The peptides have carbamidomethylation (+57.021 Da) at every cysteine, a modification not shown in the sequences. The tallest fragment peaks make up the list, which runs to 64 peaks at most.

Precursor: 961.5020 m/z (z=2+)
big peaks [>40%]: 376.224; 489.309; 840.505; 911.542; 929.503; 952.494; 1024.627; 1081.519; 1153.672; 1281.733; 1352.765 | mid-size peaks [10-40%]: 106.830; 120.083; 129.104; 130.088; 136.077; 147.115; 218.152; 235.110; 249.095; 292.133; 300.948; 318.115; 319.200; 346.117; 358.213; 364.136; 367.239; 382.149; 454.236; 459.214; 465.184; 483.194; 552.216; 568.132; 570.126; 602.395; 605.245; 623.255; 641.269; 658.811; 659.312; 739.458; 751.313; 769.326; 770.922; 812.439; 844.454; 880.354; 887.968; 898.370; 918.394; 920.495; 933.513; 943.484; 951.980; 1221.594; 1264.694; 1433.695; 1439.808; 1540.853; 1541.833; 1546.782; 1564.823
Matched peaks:
y1 +K 147.115
y2 +A 218.152
y3 +T 319.200
y4 +G 376.224
y5 +I 489.309
y6 +I 602.395
y7 +H 739.458
y8 +T 840.505
y9 +A 911.542
y10 +I 1024.627
y11 +E 1153.672
y12 +Q 1281.733
y13 +A 1352.765
y14 +S 1439.808
y15 +T 1540.853
y15^2 770.922
y16^2 +M[Oxidation] 844.454
y17^2 +S 887.968
b2 +FS 235.110
b3 +M[Oxidation] 382.149
b4 +T 483.194
b6 +SA 641.269
b7 +Q 769.326
b8 +E 898.370
b13 1433.695
b14 +I 1546.782
y1-H2O 129.104
y1-NH3 130.088
y4-H2O 358.213
y12-NH3 1264.694
b3-H2O 364.136
b4-H2O 465.184
b5-H2O 552.216
b6-H2O 623.255
b7-H2O 751.313
b8-H2O 880.354
precursor-CH4SO^2 929.503
precursor-H2O^2 952.494
M[Oxidation]T internal 249.095
imm F 120.083
First choice: FSM[Oxidation]TSAQEIATHIIGTAK - 0.85; FSM[Oxidation]TSAQEIATHILGTAK - 0.15
The sequence fits with Ile and with Leu.
Elemental formula: C83H136N22O28S
Calculated mass: 1920.9615 Da
Precursor mass error: +14.5 ppm
Backbone bonds with an ion: 17 of 17
Order taken from the database: none

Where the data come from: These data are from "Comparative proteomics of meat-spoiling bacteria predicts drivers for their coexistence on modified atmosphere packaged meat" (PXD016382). Experimental condition: material: bacterial cells; medium: meat simulation medium; time: exponential growth phase. Protease used: trypsin. Instrument: Q Exactive HF-X, HCD.